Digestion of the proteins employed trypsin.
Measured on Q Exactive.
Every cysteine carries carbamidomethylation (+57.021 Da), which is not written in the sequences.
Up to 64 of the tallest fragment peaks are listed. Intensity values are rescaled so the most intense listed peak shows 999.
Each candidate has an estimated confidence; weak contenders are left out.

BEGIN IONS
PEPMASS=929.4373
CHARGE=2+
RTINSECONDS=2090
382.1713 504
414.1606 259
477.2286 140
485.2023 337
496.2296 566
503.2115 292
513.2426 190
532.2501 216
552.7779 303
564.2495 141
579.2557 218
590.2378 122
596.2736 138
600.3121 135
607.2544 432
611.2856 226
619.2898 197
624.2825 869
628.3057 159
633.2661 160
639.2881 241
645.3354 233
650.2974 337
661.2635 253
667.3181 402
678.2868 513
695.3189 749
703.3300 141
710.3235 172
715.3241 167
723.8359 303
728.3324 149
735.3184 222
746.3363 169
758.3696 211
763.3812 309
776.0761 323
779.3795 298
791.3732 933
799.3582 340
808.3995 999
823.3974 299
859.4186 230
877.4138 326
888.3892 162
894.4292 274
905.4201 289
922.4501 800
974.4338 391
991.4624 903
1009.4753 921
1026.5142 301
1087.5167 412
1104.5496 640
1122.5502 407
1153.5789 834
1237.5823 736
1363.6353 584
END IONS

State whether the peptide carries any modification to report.
Negative.

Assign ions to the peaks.
477.2286 is y5+, 382.1713 is b3+, 624.2825 is b5+, 695.3189 is b6+, 808.3995 is b7+, 922.4501 is b8+, 1009.4753 is b9+, 1122.5502 is b10+, 1237.5823 is b11+, 607.2544 is b5-NH3+, 678.2868 is b6-NH3+, 791.3732 is b7-NH3+, 905.4201 is b8-NH3+, 991.4624 is b9-H2O+, 1104.5496 is b10-H2O+, 1363.6353 is b13-H2O+, 667.3181 is a6+

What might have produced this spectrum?
YFANQALNSIDGSTAAQS
Est. probability: 0.99